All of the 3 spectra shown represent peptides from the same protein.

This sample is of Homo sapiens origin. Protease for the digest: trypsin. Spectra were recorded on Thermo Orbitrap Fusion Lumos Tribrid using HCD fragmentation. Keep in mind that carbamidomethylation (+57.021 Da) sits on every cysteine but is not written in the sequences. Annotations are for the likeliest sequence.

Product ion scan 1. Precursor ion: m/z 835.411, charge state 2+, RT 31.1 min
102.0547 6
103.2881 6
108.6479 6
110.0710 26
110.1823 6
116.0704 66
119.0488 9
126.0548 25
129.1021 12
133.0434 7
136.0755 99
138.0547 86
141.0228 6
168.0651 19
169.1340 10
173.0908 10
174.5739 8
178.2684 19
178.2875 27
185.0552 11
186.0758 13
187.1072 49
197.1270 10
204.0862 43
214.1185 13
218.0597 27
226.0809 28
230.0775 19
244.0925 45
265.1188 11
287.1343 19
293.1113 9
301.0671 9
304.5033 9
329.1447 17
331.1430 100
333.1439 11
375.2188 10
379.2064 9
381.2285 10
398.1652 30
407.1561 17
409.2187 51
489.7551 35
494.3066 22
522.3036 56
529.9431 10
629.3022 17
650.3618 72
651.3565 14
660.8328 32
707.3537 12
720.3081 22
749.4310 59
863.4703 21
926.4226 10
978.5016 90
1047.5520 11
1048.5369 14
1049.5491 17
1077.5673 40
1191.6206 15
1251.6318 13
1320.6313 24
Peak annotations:
  136.0755 immonium Y
  978.5016 b9
  650.3618 b6
  116.0704 y1
  749.4310 b7
  522.3036 b5
  409.2187 b4
  187.1072 y2
  244.0925 int NE
  1077.5673 b10
  489.7551 b9 2+
  660.8328 b12 2+
  226.0809 int NE-H2O
  110.0710 immonium H
  494.3066 a5
  863.4703 b8
  230.0775 int ND
  407.1561 int NEY
  329.1447 int VND
  1191.6206 b11
  214.1185 int VN
  265.1188 int EY-CO
  375.2188 b7 2+
  173.0908 b2
  293.1113 int EY
  379.2064 int HIQ
  102.0547 immonium E
Top hit: ATVHIQVNDVNEYAP
Confidence: confident

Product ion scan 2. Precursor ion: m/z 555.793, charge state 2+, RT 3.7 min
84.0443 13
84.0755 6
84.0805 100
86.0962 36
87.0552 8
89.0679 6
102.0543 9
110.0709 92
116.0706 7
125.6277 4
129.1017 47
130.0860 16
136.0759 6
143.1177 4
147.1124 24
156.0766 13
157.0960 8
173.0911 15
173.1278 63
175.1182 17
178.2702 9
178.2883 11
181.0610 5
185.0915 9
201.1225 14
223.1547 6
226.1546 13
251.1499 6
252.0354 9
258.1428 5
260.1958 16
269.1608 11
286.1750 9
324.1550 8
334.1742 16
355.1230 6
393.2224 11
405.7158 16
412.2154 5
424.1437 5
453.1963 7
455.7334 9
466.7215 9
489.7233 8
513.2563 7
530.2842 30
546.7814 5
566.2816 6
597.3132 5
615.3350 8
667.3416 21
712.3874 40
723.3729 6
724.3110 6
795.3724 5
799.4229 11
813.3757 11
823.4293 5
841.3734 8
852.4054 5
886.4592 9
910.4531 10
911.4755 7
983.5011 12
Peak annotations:
  110.0709 immonium H
  173.1278 a2
  86.0962 immonium L/I
  530.2842 y4
  667.3416 y5
  175.1182 y1
  334.1742 y5 2+
  201.1225 b2
  393.2224 y3
  910.4531 y8
  455.7334 y8 2+
  513.2563 y4-NH3
  258.1428 int LSG
  412.2154 y7 2+
  823.4293 y7
  546.7814 precursor-H2O 2+
Top hit: SLSGVHHFAR
Confidence: confident

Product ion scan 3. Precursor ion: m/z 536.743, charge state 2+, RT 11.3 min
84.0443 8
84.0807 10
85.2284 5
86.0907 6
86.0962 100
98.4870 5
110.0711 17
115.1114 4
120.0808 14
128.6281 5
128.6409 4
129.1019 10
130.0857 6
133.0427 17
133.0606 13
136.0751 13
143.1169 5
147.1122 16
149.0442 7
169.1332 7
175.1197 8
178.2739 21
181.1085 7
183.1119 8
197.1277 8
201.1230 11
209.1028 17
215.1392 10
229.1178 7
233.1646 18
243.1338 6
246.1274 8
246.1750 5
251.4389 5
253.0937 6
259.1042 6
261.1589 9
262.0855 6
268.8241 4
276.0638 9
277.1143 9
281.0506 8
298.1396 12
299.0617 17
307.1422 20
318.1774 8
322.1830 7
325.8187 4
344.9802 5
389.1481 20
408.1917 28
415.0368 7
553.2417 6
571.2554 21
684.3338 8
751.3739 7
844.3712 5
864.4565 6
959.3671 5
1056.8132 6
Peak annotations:
  86.0962 immonium L/I
  408.1917 y3
  571.2554 y4
  307.1422 y2
  389.1481 b3
  133.0427 immonium C(cam)
  147.1122 y1
  136.0751 immonium Y
  201.1230 a2
  129.1019 y1-H2O
  84.0807 immonium K-NH3
  684.3338 y5
  229.1178 b2
  130.0857 y1-NH3
  553.2417 y4-H2O
  844.3712 y6
Top hit: IDCLYTCK
Confidence: confident

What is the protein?
Calsyntenin-1 (CLSTN1, O94985).

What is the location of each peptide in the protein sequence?
ATVHIQVNDVNEYAP (148-162), IDCLYTCK (555-562), SLSGVHHFAR (656-665).

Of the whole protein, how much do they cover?
A total of 33 of 981 residues (3%).